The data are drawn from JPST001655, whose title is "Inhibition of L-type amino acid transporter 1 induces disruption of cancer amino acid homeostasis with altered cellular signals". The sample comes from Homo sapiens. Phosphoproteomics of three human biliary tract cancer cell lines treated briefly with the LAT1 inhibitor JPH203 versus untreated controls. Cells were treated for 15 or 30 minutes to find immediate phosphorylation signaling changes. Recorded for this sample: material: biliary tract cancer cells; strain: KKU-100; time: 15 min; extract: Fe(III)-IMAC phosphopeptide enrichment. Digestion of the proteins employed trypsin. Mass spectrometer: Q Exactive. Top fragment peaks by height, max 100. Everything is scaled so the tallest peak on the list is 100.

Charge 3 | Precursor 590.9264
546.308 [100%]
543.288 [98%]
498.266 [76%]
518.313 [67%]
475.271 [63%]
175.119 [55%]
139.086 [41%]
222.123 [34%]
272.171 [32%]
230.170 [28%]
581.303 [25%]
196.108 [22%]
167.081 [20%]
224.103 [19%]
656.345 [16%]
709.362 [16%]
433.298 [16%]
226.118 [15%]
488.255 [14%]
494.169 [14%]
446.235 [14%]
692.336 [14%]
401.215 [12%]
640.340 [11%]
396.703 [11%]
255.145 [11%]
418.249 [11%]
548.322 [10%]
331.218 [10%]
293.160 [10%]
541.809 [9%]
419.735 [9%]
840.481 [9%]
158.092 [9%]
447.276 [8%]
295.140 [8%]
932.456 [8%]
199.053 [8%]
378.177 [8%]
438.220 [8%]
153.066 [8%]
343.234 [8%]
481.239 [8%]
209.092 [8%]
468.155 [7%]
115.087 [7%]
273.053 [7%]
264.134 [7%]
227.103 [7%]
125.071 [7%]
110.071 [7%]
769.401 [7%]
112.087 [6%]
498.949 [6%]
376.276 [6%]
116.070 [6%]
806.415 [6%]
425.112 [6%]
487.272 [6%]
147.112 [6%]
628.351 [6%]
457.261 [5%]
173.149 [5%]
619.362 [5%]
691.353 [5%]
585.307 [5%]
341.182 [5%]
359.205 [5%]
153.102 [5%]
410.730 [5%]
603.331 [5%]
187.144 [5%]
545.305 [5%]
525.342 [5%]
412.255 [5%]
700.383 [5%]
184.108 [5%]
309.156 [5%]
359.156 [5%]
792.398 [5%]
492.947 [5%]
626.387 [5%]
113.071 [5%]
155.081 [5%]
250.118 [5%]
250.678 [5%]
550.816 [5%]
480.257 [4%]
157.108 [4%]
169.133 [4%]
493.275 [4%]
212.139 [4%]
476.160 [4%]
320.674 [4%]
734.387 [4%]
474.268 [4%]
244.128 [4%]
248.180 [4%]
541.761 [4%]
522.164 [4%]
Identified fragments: 175.119 is y1, 401.215 is y3, 498.266 is y4, 331.218 is b1, 418.249 is b2, 475.271 is b3, 546.308 is b4, 700.383 is b6, 157.108 is y1-H2O, 158.092 is y1-NH3, 480.257 is y4-H2O, 481.239 is y4-NH3, 581.303 is y5-H3PO4, 709.362 is y6-H3PO4, 806.415 is y7-H3PO4, 457.261 is b3-H2O, 769.401 is b7-H3PO4, 447.276 is a3, 518.313 is a4, 226.118 is int. GAP, 112.087 is imm R-NH3, 230.170 is tag ion
Match: [+229.1629]-TSGAPGS[+79.9663]PQT[+79.9663]PPER (prob. 98%)
Modified residues: a TMT 6/10/11-plex tag on the N-terminus, phosphorylation on S7 and phosphorylation on T10
Molecular formula: C65[13C]4H114N19[15N]O30P2
Protein: Protein HEXIM2 (HEXIM2, Q96MH2)
Species: Homo sapiens
Measured neutral mass: 1769.757 Da